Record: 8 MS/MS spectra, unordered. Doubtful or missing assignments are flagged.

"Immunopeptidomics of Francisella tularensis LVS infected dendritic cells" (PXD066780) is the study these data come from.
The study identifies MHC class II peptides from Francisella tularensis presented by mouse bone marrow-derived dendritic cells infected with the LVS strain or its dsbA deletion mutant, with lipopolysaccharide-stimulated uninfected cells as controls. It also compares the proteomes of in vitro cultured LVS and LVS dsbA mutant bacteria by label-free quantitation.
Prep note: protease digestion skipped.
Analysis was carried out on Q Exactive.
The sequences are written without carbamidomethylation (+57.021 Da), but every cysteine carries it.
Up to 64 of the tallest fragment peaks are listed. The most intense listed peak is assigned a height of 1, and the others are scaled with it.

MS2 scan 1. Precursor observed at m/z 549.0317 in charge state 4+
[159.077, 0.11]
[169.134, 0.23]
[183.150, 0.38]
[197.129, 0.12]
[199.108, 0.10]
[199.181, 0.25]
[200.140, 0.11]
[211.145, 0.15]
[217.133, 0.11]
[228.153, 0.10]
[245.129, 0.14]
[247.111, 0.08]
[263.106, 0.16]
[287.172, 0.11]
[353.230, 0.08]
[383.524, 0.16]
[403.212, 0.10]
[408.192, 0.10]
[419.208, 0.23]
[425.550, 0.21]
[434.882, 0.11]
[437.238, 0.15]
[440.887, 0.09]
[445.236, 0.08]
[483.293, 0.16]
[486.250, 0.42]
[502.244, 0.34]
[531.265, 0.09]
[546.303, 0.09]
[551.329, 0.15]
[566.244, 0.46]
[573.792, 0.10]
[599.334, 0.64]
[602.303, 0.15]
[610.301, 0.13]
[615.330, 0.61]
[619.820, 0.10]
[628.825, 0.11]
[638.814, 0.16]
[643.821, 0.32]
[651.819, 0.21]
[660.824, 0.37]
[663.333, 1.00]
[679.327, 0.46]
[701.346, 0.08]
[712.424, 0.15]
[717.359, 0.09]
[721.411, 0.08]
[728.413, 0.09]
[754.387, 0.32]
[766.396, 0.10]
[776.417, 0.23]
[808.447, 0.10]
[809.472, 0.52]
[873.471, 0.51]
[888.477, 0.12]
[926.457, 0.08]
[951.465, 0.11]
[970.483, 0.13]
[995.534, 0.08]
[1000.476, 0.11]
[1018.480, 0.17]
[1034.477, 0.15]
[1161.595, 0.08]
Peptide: VPGNPTPPMTPGSSIPPYLSPS, uncertain, 55%; other, uncertain, 45%
Annotated peaks:
- 169.134: a2
- 197.129: b2
- 403.212: y4
- 663.333: y6
- 873.471: y8

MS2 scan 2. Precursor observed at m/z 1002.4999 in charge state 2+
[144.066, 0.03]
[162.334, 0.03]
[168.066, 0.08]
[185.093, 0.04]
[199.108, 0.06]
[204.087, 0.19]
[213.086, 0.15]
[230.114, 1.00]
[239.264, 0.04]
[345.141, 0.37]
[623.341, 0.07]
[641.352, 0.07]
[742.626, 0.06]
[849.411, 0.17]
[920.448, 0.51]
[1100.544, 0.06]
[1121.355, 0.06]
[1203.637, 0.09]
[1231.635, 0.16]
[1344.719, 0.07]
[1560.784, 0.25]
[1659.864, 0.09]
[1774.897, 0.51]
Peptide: DEATRYLAPTILTDVDPN, probable, 90%
Annotated peaks:
- 199.108: int(PT)
- 213.086: y2-17
- 230.114: y2
- 345.141: y3
- 641.352: int(PTILTD)
- 849.411: b7
- 920.448: b8
- 1100.544: b10-18
- 1203.637: a11
- 1231.635: b11
- 1344.719: b12
- 1560.784: b14
- 1659.864: b15
- 1774.897: b16

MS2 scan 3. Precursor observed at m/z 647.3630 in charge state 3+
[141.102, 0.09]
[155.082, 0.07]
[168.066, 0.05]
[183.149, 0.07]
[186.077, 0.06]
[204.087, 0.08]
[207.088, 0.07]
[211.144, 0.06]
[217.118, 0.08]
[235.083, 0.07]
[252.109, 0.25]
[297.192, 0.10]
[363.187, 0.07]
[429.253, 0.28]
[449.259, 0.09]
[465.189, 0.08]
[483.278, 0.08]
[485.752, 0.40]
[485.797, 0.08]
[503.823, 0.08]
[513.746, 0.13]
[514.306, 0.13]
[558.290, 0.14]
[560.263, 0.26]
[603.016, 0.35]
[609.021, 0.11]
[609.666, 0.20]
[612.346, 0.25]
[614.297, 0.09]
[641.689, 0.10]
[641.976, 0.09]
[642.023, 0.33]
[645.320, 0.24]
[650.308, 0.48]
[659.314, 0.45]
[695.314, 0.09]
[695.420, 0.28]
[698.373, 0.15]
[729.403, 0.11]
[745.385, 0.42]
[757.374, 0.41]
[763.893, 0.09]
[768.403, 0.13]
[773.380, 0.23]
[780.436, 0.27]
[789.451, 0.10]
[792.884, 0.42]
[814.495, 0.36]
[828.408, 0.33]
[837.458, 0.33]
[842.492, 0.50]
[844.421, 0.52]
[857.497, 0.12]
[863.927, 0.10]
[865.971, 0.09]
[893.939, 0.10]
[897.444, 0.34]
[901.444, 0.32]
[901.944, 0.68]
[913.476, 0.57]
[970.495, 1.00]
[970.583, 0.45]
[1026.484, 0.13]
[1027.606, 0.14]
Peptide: LPLRSQFKGPAPRETKD, probable, 90%
Annotated peaks:
- 183.149: a2
- 211.144: b2
- 363.187: y3
- 485.752: y9^2
- 485.797: b8^2
- 514.306: b9^2
- 609.666: y16^3
- 612.346: int(PRETK)
- 641.689: prec-17^3
- 695.420: b6
- 729.403: int(PLRSQF)
- 745.385: y6
- 789.451: b14^2
- 814.495: a7
- 842.492: b7
- 913.476: y8
- 970.495: y9
- 970.583: b8
- 1027.606: b9

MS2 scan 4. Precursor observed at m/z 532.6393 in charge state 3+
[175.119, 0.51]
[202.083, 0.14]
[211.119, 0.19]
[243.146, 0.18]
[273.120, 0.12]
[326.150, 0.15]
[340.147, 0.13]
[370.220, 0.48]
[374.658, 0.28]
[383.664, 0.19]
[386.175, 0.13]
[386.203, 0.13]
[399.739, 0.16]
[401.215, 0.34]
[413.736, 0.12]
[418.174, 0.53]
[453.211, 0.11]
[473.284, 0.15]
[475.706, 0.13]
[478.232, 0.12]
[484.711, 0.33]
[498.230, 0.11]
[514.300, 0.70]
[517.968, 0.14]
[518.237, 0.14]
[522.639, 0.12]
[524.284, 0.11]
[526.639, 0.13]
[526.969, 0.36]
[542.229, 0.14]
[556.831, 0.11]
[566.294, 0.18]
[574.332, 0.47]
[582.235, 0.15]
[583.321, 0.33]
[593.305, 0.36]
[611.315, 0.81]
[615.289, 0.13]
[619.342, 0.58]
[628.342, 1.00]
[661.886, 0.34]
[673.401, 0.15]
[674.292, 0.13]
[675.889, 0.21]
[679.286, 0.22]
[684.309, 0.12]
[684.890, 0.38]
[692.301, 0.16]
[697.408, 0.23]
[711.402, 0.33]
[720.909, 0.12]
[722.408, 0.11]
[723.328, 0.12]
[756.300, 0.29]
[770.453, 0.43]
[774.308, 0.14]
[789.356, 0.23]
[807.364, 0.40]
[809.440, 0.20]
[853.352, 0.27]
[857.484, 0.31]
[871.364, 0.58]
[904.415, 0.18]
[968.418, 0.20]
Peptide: ARQQVRSPVTNIAR, secure, 99%
Annotated peaks:
- 175.119: y1
- 211.119: b2-17
- 370.220: b6^2
- 413.736: b7^2
- 473.284: y4
- 526.639: prec-18^3
- 526.969: prec-17^3
- 556.831: y10^2
- 574.332: y5
- 619.342: b11^2
- 673.401: y6
- 675.889: b12^2
- 684.890: y12^2
- 711.402: b13^2
- 722.408: b6-17
- 770.453: y7
- 809.440: b7-17
- 857.484: y8

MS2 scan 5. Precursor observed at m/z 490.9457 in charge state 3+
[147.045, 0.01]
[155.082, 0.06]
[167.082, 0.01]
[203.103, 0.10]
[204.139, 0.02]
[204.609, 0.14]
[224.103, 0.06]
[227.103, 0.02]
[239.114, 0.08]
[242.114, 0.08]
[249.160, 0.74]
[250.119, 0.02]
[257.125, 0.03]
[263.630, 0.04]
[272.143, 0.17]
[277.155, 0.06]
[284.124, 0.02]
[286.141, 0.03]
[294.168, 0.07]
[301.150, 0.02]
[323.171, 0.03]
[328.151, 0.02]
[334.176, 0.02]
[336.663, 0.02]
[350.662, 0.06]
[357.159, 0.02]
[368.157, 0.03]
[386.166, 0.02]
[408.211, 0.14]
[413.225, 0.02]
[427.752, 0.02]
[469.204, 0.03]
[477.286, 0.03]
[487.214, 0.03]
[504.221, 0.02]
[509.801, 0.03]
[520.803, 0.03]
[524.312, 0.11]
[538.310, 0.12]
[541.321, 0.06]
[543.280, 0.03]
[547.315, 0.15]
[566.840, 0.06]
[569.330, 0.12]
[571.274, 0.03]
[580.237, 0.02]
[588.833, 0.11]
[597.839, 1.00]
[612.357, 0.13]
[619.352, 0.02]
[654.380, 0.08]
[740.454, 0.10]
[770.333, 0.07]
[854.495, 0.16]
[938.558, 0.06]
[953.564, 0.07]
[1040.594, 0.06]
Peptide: YIGPSVNKAKRHT, secure, 99%
Annotated peaks:
- 155.082: int(GP)
- 224.103: int(GPS-18)
- 239.114: y2-18
- 242.114: int(GPS)
- 249.160: a2
- 257.125: y2
- 277.155: b2
- 294.168: int(RH)
- 301.150: int(SVN)
- 334.176: b3
- 413.225: y3
- 427.752: y7^2
- 477.286: y8^2
- 520.803: y9^2
- 541.321: y4
- 569.330: y10^2
- 588.833: y11-18^2
- 597.839: y11^2
- 612.357: y5
- 654.380: y12^2
- 740.454: y6
- 854.495: y7
- 953.564: y8
- 1040.594: y9

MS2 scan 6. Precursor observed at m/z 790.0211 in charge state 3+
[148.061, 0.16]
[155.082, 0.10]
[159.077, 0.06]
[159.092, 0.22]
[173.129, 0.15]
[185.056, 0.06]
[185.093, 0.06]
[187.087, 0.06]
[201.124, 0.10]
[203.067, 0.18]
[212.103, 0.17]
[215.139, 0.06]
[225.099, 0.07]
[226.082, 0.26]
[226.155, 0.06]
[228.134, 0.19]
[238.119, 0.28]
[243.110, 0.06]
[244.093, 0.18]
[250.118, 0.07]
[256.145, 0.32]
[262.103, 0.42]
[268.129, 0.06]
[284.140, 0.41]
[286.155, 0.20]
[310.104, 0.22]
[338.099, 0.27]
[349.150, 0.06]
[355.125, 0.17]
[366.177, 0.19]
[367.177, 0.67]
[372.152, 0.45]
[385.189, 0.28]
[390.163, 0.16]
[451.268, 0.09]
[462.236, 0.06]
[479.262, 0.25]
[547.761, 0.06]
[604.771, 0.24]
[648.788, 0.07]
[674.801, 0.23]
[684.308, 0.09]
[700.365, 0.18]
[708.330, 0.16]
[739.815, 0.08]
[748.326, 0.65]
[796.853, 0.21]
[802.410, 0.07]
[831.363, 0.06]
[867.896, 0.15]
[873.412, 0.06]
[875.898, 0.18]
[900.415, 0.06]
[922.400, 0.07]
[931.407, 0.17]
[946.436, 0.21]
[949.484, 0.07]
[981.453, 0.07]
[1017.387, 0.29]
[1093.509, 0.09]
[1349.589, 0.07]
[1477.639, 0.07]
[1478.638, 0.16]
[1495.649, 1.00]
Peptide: PGPNIGGDTHFDSAEPWTVQNE, secure, 99%
Annotated peaks:
- 148.061: y1
- 155.082: b2
- 159.077: int(SA)
- 159.092: imm W
- 173.129: int(TV-28)
- 185.056: int(DS-18)
- 201.124: int(TV)
- 203.067: int(DS)
- 212.103: int(PN)
- 228.134: int(NI)
- 243.110: int(QN)
- 244.093: y2-18
- 256.145: int(PW-28)
- 262.103: y2
- 284.140: int(PW)
- 349.150: b4-17
- 366.177: b4
- 367.177: int(PWT-18)
- 372.152: y3-18
- 385.189: int(PWT)
- 390.163: y3
- 451.268: a5
- 462.236: b5-17
- 479.262: b5
- 604.771: b12^2
- 674.801: b14-18^2
- 708.330: b8
- 739.815: b15-17^2
- 748.326: b15^2
- 796.853: b16^2
- 873.412: y7
- 931.407: b18-18^2
- 946.436: b10
- 1093.509: b11
- 1349.589: b14-17
- 1477.639: b15-18
- 1495.649: b15

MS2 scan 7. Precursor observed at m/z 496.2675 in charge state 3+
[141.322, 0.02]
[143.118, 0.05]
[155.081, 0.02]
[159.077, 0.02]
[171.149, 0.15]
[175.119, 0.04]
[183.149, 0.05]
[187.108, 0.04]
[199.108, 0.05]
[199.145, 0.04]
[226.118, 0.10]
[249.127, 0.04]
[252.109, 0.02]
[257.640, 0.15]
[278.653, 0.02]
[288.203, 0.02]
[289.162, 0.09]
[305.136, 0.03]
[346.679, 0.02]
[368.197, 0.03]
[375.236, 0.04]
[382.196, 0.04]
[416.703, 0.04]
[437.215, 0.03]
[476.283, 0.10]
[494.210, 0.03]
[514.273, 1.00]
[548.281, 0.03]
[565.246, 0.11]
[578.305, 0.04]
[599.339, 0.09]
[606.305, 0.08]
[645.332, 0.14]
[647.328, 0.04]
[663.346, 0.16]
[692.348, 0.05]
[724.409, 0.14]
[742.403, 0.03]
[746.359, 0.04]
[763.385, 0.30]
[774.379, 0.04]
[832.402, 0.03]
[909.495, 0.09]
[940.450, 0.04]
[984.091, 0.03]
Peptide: VVNQHNAPIPQGGR, secure, 99%
Annotated peaks:
- 171.149: a2
- 175.119: y1
- 199.145: b2
- 226.118: int(PQ)
- 249.127: y5-17^2
- 252.109: int(HN)
- 257.640: y5^2
- 289.162: y3
- 346.679: b6^2
- 382.196: b7^2
- 494.210: int(NQHN)
- 514.273: y5
- 578.305: b5
- 692.348: b6
- 724.409: y7
- 746.359: b7-17
- 763.385: b7
- 909.495: y9

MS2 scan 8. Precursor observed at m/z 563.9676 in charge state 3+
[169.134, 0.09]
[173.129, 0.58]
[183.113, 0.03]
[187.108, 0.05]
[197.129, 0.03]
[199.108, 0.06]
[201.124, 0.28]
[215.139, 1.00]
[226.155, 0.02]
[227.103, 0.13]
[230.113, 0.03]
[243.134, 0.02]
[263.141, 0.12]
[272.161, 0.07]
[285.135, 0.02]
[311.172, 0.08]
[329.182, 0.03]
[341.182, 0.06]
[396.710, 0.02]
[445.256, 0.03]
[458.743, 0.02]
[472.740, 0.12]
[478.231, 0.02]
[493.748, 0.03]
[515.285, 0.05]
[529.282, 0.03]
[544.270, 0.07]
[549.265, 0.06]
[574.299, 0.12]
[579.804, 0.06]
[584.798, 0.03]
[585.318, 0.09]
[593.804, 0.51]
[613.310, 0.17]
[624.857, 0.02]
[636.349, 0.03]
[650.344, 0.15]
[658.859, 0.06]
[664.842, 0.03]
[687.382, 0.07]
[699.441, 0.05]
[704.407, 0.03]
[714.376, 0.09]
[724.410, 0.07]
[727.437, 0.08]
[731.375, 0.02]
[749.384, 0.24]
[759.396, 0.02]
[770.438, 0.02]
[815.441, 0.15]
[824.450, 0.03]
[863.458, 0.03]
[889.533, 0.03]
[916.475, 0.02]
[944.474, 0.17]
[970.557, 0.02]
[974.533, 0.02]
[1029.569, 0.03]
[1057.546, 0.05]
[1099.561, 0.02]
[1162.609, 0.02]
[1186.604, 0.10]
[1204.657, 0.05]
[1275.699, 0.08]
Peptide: VTQFHPPHIEIQML, secure, 99%
Annotated peaks:
- 173.129: a2
- 183.113: b2-18
- 201.124: b2
- 215.139: int(IE-28)
- 230.113: int(TQ)
- 243.134: int(IE)
- 263.141: y2
- 285.135: int(FH)
- 311.172: b3-18
- 329.182: b3
- 445.256: int(PPHI)
- 472.740: b8^2
- 529.282: b9^2
- 574.299: int(PPHIE)
- 584.798: b10-18^2
- 585.318: a5
- 593.804: b10^2
- 613.310: b5
- 650.344: b11^2
- 687.382: int(PPHIEI)
- 714.376: b12^2
- 916.475: a8
- 944.474: b8
- 1186.604: b10